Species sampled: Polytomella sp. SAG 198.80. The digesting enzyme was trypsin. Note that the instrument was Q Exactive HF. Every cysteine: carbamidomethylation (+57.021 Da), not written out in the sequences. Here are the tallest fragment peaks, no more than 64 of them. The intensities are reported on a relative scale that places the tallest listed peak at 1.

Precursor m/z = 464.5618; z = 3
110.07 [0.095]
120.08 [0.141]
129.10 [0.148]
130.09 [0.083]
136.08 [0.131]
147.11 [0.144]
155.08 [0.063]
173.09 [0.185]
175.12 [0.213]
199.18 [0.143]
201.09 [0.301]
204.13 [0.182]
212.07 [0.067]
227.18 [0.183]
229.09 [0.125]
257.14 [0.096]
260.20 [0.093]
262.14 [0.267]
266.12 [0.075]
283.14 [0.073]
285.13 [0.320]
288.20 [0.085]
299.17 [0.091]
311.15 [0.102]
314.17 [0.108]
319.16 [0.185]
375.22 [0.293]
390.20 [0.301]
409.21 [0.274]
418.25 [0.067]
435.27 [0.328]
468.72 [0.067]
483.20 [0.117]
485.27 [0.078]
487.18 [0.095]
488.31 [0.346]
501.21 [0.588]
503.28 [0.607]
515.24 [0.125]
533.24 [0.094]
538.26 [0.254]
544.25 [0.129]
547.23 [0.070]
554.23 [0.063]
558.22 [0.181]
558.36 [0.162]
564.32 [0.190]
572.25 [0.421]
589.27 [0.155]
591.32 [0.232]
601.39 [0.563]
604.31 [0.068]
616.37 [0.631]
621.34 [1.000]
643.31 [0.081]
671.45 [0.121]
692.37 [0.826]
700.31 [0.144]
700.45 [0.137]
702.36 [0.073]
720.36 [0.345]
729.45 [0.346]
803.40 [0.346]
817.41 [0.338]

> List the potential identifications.
HFSEAQAGEFLR - very strong

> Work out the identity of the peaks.
110.07 = immonium H, 120.08 = immonium F, 175.12 = y1, 257.14 = a2, 285.13 = b2, 288.20 = y2, 418.25 = y3-17, 435.27 = y3, 483.20 = b4-18, 501.21 = b4, 544.25 = a5, 554.23 = b5-18, 564.32 = y4, 572.25 = b5, 604.31 = y5-17, 621.34 = y5, 692.37 = y6, 700.31 = b6
Another precursor seems to contribute: AELLLADGK/2 at m/z 465.27, with 147.11 = y1, 201.09 = b2, 204.13 = y2, 314.17 = b3, 319.16 = y3, 390.20 = y4, 503.28 = y5, 616.37 = y6, 729.45 = y7